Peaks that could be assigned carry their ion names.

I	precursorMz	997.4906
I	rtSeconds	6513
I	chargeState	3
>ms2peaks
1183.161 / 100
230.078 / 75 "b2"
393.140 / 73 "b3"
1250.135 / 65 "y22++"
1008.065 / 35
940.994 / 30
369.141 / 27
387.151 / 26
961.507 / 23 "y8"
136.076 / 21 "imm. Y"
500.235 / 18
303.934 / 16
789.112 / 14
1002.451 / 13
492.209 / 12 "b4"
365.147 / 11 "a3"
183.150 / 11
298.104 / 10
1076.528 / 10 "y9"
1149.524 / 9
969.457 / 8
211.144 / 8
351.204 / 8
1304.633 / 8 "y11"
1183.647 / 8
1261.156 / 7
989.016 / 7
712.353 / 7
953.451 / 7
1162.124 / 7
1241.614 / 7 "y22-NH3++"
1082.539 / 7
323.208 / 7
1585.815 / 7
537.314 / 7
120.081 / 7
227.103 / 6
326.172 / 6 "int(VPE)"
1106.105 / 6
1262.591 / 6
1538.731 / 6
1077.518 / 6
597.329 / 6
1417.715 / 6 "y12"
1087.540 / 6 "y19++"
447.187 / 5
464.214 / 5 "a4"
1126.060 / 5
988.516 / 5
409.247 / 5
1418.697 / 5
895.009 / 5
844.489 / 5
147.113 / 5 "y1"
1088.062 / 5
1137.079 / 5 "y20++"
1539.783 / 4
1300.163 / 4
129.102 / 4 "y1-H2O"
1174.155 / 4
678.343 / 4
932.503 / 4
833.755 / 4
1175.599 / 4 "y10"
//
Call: DNYVPEVSALDQEIIEVDPDTKEMLK
Confidence: 90%
Mods: none | Theoretical neutral mass: 2989.4478 Da | Share of listed intensity explained: 40% | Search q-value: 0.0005

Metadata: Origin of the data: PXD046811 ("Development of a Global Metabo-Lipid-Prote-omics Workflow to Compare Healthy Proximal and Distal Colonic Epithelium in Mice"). Material from Mus musculus was analysed. Recorded for this sample: genotype: wild type; health: healthy. Proteins were cut into peptides with trypsin. Measured on Q Exactive HF-X (HCD).